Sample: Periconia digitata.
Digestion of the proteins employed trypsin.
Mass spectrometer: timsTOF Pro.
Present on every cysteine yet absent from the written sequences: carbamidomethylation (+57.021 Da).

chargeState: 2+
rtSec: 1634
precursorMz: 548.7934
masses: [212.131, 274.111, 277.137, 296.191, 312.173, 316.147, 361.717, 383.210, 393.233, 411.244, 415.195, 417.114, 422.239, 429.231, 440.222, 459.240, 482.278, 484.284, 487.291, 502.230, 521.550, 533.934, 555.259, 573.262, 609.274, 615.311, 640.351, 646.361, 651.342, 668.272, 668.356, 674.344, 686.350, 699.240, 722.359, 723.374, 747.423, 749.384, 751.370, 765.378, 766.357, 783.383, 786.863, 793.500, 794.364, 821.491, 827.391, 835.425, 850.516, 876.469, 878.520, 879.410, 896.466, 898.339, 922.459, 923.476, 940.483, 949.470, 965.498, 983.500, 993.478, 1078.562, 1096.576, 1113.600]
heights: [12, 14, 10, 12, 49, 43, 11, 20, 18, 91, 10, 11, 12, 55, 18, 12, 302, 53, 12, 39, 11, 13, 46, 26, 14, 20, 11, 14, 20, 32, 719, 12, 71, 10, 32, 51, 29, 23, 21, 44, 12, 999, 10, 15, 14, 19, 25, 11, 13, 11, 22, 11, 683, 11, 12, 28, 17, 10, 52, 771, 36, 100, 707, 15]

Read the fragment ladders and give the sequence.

For precursor m/z 548.7934 and charge 2+: neutral mass 1095.572 Da.

y series read C-terminus first; origin at water plus a proton (19.018):
y2 312.173: +293.155 = perhaps H + R (order unknown)
y3 411.244: +99.071 = V
y4 482.278: +71.034 = A
y5 668.356: +186.078 = W
y6 783.383: +115.027 = D
y7 896.466: +113.083 = L/I
y8 983.500: +87.034 = S
From the last y ion to the intact peptide (MH+): 113.08 = L/I

The b series goes from the N-terminus, and its starting value is a proton (1.007):
b ion 429.231: +428.224 = an unresolved gap
b ion 615.311: +186.080 = W
b ion 686.350: +71.039 = A
b ion 922.459: +236.109 = perhaps H + V (order unknown)
Mass difference, last b ion to MH+ minus H2O: 156.11 = R

Across the two ladders, b 922.459 to the complement of y 312.173: 137.05 = H

The matched peptide reads LSLDWAVHR and has a calculated mass of 1095.583 Da. The masses do not tell L from I, so that choice is not read from the ladders.

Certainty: 99%
Ions assigned:
m/z 296.191: b3-H2O
m/z 312.173: y2
m/z 316.147: int. SLD
m/z 393.233: y3-H2O
m/z 411.244: y3
m/z 415.195: int. LDW
m/z 429.231: b4
m/z 440.222: y7-NH3++
m/z 482.278: y4
m/z 615.311: b5
m/z 651.342: y5-NH3
m/z 668.356: y5
m/z 686.350: b6
m/z 765.378: y6-H2O
m/z 766.357: y6-NH3
m/z 783.383: y6
m/z 896.466: y7
m/z 922.459: b8
m/z 965.498: y8-H2O
m/z 983.500: y8
m/z 1096.576: precursor